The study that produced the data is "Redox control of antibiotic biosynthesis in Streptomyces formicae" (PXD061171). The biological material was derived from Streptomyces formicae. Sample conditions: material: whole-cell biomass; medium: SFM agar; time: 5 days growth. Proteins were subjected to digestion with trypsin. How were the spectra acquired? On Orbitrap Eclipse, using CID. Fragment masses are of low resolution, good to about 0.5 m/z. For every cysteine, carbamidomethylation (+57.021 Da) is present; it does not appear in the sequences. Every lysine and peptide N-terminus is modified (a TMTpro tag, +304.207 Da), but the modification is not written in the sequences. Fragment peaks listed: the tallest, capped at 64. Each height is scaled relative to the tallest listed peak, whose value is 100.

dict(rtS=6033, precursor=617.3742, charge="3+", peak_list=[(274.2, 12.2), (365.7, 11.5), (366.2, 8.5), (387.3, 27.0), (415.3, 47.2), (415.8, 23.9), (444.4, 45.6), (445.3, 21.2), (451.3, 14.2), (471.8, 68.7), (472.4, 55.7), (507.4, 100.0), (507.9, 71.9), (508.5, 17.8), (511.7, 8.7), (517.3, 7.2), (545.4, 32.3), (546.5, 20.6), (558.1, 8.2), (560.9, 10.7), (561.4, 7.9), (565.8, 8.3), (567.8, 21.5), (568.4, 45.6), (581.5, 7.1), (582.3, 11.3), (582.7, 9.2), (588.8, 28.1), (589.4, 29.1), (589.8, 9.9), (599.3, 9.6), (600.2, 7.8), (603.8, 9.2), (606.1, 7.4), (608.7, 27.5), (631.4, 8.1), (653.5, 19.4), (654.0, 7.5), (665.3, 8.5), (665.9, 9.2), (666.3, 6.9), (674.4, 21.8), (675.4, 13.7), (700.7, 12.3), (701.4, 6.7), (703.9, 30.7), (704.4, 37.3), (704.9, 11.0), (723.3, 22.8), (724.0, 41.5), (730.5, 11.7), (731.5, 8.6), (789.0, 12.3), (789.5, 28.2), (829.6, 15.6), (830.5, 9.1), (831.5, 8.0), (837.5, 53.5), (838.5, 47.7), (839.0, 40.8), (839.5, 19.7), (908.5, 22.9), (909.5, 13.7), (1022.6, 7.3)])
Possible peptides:
  VQVVVLAYETGLVR | 99%
Mods: only the fixed ones | Formula: C79[13C]7H145N19[15N]2O23 | Calculated monoisotopic mass: 1849.0998 Da | Bond coverage: 11 of 13 | Measured neutral mass: 1849.101 Da | Order not shown by the fragments: Q2-V3, V5-L6
Assignments: y2 274.2; y3 387.3; y4 444.4; y5 545.4; y6 674.4; y7 837.5; y8 908.5; y10++ 560.9; y13++ 724.0; b3 631.4; b4 730.5; b7++ 507.4; b8++ 588.8; b9++ 653.5; b10++ 703.9; b12++ 789.0; b13++ 839.0; b5 or b13-H2O++ 829.6; y8 isotope 909.5